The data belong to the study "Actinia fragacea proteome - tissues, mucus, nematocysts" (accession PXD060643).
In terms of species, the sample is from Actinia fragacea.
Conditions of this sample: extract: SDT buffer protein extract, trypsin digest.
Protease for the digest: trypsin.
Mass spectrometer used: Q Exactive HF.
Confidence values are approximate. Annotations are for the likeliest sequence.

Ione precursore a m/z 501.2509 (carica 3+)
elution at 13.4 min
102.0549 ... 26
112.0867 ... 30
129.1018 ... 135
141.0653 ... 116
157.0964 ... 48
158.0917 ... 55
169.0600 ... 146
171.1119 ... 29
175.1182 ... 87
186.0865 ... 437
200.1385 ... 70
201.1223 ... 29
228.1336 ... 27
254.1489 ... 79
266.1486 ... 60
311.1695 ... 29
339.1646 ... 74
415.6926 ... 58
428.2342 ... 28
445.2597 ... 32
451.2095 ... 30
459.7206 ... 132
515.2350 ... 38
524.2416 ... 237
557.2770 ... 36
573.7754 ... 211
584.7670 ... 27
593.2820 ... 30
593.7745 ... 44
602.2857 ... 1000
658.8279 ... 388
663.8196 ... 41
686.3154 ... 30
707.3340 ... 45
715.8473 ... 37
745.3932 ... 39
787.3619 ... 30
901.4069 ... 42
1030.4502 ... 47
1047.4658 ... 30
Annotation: y1 at 175.1182; y3 at 445.2597; y7²⁺ at 459.7206; y8 at 1047.4658; y8²⁺ at 524.2416; y9²⁺ at 573.7754; y10²⁺ at 602.2857; y11²⁺ at 658.8279; y12²⁺ at 715.8473; b2 at 186.0865; y3-NH3 at 428.2342; y4-NH3 at 557.2770; y5-NH3 at 686.3154; y6-NH3 at 787.3619; y7-NH3 at 901.4069; y7-NH3²⁺ at 451.2095; y8-NH3 at 1030.4502; y8-H2O²⁺ at 515.2350; y10-H2O²⁺ at 593.2820; y10-NH3²⁺ at 593.7745; y12-NH3²⁺ at 707.3340; b2-NH3 at 169.0600; b4-NH3 at 339.1646; a2 at 158.0917; GV-CO internal at 129.1018; GV internal at 157.0964; IG internal at 171.1119; NI-CO internal at 200.1385; NI internal at 228.1336; Imm-E at 102.0549; Imm-R-NH3 at 112.0867
What it could be:
1. ANIGVENTEENRR (almost certain, 99%)
Molecular formula: C59H100N22O24
Mass error: +1.9 ppm
Bond coverage: 8 of 12
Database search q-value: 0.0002
Source protein: Fructose-bisphosphate aldolase (LOC116288771, A0A6P8H7K2)
Position in protein: 42-54
Stretches of unproven order: N7-E10, N11-R12